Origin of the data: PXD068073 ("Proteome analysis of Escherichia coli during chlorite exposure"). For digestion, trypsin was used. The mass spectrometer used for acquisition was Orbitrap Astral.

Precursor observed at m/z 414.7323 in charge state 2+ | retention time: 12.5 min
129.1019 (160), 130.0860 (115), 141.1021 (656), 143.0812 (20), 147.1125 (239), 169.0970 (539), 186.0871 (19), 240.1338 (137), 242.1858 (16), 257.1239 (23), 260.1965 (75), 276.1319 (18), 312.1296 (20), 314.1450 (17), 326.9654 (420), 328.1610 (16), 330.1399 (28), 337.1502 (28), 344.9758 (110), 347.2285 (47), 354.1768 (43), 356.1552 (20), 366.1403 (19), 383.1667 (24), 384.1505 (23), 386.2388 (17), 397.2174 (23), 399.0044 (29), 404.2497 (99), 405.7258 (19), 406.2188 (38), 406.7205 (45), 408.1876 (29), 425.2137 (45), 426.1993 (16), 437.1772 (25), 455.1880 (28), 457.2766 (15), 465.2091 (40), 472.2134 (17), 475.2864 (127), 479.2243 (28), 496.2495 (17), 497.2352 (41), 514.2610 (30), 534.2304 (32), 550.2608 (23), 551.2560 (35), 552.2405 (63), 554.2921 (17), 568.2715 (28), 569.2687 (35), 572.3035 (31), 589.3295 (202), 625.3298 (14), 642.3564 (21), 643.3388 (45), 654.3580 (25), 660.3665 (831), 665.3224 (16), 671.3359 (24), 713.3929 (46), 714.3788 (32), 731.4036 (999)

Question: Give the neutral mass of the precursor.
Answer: 827.450 Da, which is the difference m/z − 1.00728 multiplied by 2.

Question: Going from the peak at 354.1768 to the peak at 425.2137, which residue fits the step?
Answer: Here the gap is 71.0369, a match for alanine (A) with its residue mass of 71.0371.

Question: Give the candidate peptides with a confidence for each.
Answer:
1. PAANAGSLK	99%

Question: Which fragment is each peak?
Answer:
147.1125 y1
260.1965 y2
347.2285 y3
404.2497 y4
475.2864 y5
589.3295 y6
660.3665 y7
731.4036 y8
169.0970 b2
240.1338 b3
354.1768 b4
425.2137 b5
569.2687 b7
129.1019 y1-H2O
130.0860 y1-NH3
242.1858 y2-H2O
386.2388 y4-H2O
457.2766 y5-H2O
572.3035 y6-NH3
642.3564 y7-H2O
643.3388 y7-NH3
713.3929 y8-H2O
714.3788 y8-NH3
337.1502 b4-NH3
408.1876 b5-NH3
465.2091 b6-NH3
551.2560 b7-H2O
552.2405 b7-NH3
665.3224 b8-NH3
141.1021 a2
397.2174 a5
405.7258 prec-H2O++
406.2188 prec-NH3++
143.0812 int AA
186.0871 int AN
257.1239 int AAN
314.1450 int ANAG
328.1610 int AANA
330.1399 int NAGS

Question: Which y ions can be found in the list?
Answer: y1, y2, y3, y4, y5, y6, y7 and y8.